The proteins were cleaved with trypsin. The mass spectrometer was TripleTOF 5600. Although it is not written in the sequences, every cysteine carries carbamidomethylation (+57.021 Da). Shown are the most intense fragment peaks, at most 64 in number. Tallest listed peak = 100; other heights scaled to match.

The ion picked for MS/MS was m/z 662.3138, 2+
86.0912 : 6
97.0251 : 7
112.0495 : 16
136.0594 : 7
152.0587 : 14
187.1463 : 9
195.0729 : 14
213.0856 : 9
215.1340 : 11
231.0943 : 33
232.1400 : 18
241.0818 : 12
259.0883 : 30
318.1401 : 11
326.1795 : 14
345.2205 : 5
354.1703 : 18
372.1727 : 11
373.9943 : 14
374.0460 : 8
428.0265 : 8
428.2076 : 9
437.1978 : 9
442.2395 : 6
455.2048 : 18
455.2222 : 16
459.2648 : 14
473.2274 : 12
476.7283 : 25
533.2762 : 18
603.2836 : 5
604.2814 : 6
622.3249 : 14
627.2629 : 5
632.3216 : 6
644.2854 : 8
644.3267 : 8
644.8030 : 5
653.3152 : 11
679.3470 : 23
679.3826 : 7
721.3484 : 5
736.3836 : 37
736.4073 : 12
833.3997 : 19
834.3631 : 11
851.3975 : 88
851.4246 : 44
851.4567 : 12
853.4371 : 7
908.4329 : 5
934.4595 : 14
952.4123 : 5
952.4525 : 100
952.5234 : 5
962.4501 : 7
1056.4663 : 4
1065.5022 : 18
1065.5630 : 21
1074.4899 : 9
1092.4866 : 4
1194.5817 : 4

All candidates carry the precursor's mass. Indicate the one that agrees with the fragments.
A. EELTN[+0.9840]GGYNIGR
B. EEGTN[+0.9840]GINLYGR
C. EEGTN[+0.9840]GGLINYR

Choice A (EELTN[+0.9840]GGYNIGR).

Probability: 99%
Peaks accounted for:
| m/z | ion |
|---|---|
| 231.0943 | a2 |
| 232.1400 | y2 |
| 241.0818 | b2-18 |
| 259.0883 | b2 |
| 345.2205 | y3 |
| 354.1703 | b3-18 |
| 372.1727 | b3 |
| 442.2395 | y4-17 |
| 455.2222 | b4-18 |
| 459.2648 | y4 |
| 473.2274 | b4 |
| 476.7283 | y9^2 |
| 533.2762 | y10^2 |
| 622.3249 | y5 |
| 627.2629 | b6-18 |
| 653.3152 | precursor-18^2 |
| 679.3470 | y6 |
| 736.3836 | y7 |
| 834.3631 | y8-17 |
| 851.3975 | y8 |
| 952.4525 | y9 |
| 1074.4899 | b10-18 |
| 1092.4866 | b10 |
| 1194.5817 | y11 |